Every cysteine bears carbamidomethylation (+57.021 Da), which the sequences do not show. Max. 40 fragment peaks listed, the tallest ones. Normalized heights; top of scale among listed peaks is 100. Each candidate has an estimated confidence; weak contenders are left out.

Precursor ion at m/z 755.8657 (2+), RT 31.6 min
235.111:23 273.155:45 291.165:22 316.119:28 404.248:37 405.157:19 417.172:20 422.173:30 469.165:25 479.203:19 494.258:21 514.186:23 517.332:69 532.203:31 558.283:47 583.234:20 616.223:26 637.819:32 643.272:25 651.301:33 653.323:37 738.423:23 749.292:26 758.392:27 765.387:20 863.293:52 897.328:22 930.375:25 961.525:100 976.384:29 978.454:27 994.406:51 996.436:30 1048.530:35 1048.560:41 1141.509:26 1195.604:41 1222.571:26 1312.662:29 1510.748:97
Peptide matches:
  EADFSTDDLILGKS (prob. 0.90)
Chemical formula: C65H103N15O26 | Calculated mass: 1509.7199 Da | Precursor mass error: -2.0 ppm | Matched intensity: 40% | Backbone bonds with an ion: 6 of 13 | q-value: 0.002 | Termini: one end was not made by the enzyme | Residues whose order the peaks leave open: E1-D3, T6-L9, G12-S14
Peak assignments:
m/z 961.525: y9
m/z 517.332: y5
m/z 863.293: b8-H2O
m/z 994.406: b9
m/z 273.155: y3-H2O
m/z 1048.560: y10
m/z 1195.604: y11
m/z 404.248: y4
m/z 532.203: b5-H2O
m/z 976.384: b9-H2O
m/z 316.119: b3
m/z 291.165: y3

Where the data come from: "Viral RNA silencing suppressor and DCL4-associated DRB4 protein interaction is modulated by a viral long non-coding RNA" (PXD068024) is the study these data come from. Taxon: Nicotiana benthamiana. Sample conditions: material: leaf; treatment: TurboID-EYFP-p14 (bait); extract: streptavidin enrichment of biotinylated proteins; dose: 200 µM biotin; time: 40 h post-infiltration plus 6 h biotin; method: timsTOF Pro 2, DDA. enzyme=trypsin.